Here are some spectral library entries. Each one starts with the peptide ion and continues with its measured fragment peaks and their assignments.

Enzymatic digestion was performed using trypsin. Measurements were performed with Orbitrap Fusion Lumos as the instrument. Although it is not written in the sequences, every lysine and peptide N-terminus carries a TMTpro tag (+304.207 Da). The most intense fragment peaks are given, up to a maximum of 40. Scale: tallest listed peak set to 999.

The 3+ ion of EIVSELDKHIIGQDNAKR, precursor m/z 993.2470
175.119 102 y1
226.813 483
226.829 526
230.170 79
315.375 72
345.911 60
362.085 64
434.258 144 b1
496.545 64
547.341 95 b2
630.046 75
646.410 136 b3
745.497 92
761.951 105 b8^2+
792.501 214 y4
830.479 116 b9^2+
887.521 117
944.074 126
944.578 241 y11^2+
987.579 132 p-NH3^3+
987.906 304 p-NH3^3+ M+1
1085.634 67
1090.590 106 b7
1092.610 194 y7
1156.105 86
1167.183 103
1205.705 115 y8
1272.731 98 y17^2+
1302.038 74
1319.775 96
1375.296 101
1403.795 221
1408.806 287
1411.815 279
1412.306 999
1910.677 79
2479.746 71
2668.497 90
2877.192 85
2981.688 246
Certainty: 0.99